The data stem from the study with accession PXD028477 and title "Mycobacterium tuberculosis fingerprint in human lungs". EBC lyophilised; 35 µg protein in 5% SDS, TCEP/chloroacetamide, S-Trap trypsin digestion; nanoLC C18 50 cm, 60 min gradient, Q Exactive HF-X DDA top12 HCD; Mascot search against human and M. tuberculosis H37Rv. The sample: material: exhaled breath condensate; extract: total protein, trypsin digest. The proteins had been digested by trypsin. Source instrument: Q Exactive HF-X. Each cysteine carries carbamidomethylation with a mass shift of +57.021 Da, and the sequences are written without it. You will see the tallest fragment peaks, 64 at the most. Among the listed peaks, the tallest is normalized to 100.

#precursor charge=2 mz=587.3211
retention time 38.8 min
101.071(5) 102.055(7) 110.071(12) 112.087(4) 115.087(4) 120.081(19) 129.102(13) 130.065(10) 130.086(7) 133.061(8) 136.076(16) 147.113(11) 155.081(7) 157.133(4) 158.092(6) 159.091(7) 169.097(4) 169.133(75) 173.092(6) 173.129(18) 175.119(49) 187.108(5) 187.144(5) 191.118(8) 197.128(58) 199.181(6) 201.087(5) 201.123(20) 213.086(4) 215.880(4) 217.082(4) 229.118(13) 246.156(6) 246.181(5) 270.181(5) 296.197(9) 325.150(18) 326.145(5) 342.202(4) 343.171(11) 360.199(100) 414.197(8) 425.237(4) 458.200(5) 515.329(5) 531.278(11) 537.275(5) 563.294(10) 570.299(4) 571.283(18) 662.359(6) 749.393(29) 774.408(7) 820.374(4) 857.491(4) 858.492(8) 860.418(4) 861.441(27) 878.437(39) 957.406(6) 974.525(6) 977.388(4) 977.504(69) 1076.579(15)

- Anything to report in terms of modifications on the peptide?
  No, none to report.

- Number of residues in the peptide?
  Length: 11 residues.

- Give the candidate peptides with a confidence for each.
  PVVESVFSGPR (very likely)

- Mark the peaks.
  y1 175.119, y5 563.294, y6 662.359, y7 749.393, y8 878.437, y9 977.504, y10 1076.579, b2 197.128, b3 296.197, b4 425.237, y1-NH3 158.092, y8-H2O 860.418, a2 169.133, internal GP 155.081, internal SV-H2O 169.097, internal SV 187.108, internal VE-CO 201.123, internal ES 217.082, internal VE 229.118, E immonium 102.055, R-NH3 immonium 112.087, F immonium 120.081

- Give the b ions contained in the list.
  b2, b3 and b4.